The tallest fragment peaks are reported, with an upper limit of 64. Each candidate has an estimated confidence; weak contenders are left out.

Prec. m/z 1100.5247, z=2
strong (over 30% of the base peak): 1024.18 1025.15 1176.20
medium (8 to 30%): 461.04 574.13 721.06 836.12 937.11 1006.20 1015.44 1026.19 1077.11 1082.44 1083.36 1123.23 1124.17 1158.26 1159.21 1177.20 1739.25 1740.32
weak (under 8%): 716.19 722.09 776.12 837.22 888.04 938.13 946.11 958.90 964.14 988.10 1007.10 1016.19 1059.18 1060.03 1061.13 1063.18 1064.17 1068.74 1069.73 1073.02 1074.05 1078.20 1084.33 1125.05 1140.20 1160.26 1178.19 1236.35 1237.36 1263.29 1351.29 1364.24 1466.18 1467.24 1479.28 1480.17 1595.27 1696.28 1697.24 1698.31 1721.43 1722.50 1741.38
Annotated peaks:
461.04 → y4
574.13 → y5 +I
721.06 → y6 +F
836.12 → y7 +D
937.11 → y8 +T
1024.18 → y9 +S
1123.23 → y10 +V
1236.35 → y11 +L
1351.29 → y12 +D
958.90 → y17++
1015.44 → y18++ +L
964.14 → b9
1077.11 → b10 +L
1176.20 → b11 +V
1263.29 → b12 +S
1364.24 → b13 +T
1479.28 → b14 +D
716.19 → b7-H2O
946.11 → b9-H2O
1059.18 → b10-H2O
1158.26 → b11-H2O
1721.43 → b16-H2O
1006.20 → y9-H2O or y18-H2O++
722.09 → y6 isotope
837.22 → y7 isotope
938.13 → y8 isotope
1025.15 → y9 isotope
1078.20 → b10 isotope
1124.17 → y10 isotope
1159.21 → b11-H2O isotope
1177.20 → b11 isotope
1237.36 → y11 isotope
1480.17 → b14 isotope
1722.50 → b16-H2O isotope
Assignment: GILGYTEDDLVSTDFIGDNR
Confidence in the match: 99%
Mods: none; Molecular formula: C95H146N24O36; Precursor mass error: +0.8 ppm; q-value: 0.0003; Order not shown by the fragments: G1-I2, G4-D8, G17-R20

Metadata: The proteins underwent trypsin digestion. MS2 fragmentation method: CID. Fragment m/z values are accurate only to about 0.5.